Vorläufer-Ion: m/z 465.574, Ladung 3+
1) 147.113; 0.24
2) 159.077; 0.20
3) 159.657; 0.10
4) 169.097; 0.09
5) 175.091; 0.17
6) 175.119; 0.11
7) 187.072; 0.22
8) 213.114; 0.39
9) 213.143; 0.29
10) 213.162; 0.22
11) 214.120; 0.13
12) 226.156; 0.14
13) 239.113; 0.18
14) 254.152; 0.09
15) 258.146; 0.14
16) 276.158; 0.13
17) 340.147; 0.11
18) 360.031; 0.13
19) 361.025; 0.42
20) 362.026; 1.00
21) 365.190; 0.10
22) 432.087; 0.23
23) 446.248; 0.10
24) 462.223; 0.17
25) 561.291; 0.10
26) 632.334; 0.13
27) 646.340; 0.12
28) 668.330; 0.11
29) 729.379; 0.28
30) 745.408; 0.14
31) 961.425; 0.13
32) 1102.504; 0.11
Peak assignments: 147.113 y1; 276.158 y2; 462.223 y4; 561.291 y5; 632.334 y6; 729.379 y7; 365.190 y7++; 340.147 b3; 258.146 y2-H2O; 175.091 a2
Best candidate: AMHTPKPAVGEEK
Match confidence: confident, 99%
Explained intensity: 25%
Bonds covered: 7 of 12
Stretches of unproven order: A1-H3, T4-K6, G10-E11

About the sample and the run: Sample from Homo sapiens. Experimental condition: material: cells; extract: streptavidin pull-down of biotinylated proteins. Cleaved with trypsin. Spectra from Q Exactive HF. Peaks come from MaxQuant's processed lists, in which most multiply charged fragments are given as 1+.